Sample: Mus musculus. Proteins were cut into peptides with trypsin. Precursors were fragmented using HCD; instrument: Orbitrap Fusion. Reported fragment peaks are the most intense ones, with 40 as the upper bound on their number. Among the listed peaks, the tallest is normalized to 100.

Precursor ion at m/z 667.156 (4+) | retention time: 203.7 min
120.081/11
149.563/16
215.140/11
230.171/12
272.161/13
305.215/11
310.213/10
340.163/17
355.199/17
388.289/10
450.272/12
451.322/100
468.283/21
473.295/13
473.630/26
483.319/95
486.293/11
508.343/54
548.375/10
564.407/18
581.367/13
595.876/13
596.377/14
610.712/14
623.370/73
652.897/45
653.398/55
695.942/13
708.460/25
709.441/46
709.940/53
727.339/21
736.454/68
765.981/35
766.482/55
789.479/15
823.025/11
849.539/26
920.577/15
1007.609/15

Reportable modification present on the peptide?
Yes. The peptide carries the following: a TMTpro tag on the N-terminus, a TMTpro tag on K3 and a TMTpro tag on K16.

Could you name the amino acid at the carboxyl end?
Lysine, K.

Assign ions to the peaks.
y1 at 451.322; y2 at 564.407; y4 at 708.460; b3 2+ at 483.319; b5 2+ at 595.876; b6 2+ at 652.897; b7 2+ at 709.441; b8 2+ at 765.981; int PQN at 340.163; intact tag at 305.215; b5 2+ iso1 at 596.377; b6 2+ iso1 at 653.398; b7 2+ iso1 at 709.940; b8 2+ iso1 at 766.482

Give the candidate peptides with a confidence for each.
{"(tmtpro)-DLK(tmtpro)PQNLLINAEGSIK(tmtpro)": "secure"}